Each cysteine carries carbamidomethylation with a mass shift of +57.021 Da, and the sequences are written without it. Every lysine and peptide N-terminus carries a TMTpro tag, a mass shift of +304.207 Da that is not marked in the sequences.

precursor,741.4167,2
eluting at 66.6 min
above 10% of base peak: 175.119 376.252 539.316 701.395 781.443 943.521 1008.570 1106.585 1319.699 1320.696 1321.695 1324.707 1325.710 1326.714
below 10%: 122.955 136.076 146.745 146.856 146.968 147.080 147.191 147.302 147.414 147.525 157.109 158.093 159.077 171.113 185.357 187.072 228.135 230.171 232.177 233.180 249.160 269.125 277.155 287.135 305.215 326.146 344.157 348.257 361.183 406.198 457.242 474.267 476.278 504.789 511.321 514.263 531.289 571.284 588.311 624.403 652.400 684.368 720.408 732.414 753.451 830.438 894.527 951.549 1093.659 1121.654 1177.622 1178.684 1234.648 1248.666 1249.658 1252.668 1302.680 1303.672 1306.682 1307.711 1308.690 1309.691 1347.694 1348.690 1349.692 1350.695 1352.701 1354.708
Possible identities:
* AYLELGGLGER, 50%
* AYIELGGLGER, 50%
The I/L forms fit the peaks equally well.
Observed mass: 1480.819 Da
Peak assignments under the best match: y(7) = 701.395 | y(1) = 175.119 | b(4) = 781.443 | y(10) = 1106.585 | b(1) = 376.252 | b(7) = 1008.570 | b(2) = 539.316 | y(9) = 943.521 | b(3) = 652.400 | b(5) = 894.527 | b(10) = 1307.711 | y(8) = 830.438 | prec-H2O^2 = 732.414 | y(3)-NH3 = 344.157 | y(6) = 588.311 | b(8) = 1121.654 | b(6) = 951.549 | a(1) = 348.257 | y(1)-NH3 = 158.093 | whole tag = 305.215 | b(9) = 1178.684 | y(5) = 531.289 | y(3) = 361.183 | a(4) = 753.451 | y(6)-NH3 = 571.284 | immonium Y = 136.076 | a(2) = 511.321 | a(8) = 1093.659 | y(5)-NH3 = 514.263 | int(LGG) = 228.135 | y(4) = 474.267 | y(7)-NH3 = 684.368 | y(4)-NH3 = 457.242 | y(2)-NH3 = 287.135 | a(3) = 624.403 | int(YLE) = 406.198 | y(1)-H2O = 157.109

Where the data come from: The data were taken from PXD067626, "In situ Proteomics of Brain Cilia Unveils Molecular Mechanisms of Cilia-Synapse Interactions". The sample was obtained from Mus musculus. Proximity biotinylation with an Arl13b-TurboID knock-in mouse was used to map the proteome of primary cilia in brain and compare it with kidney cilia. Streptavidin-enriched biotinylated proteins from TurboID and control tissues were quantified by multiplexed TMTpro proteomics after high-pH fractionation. Conditions of this sample: extract: streptavidin-enriched biotinylated proteins; fraction: fraction 5. Proteins were digested with trypsin. Fragmentation method: HCD.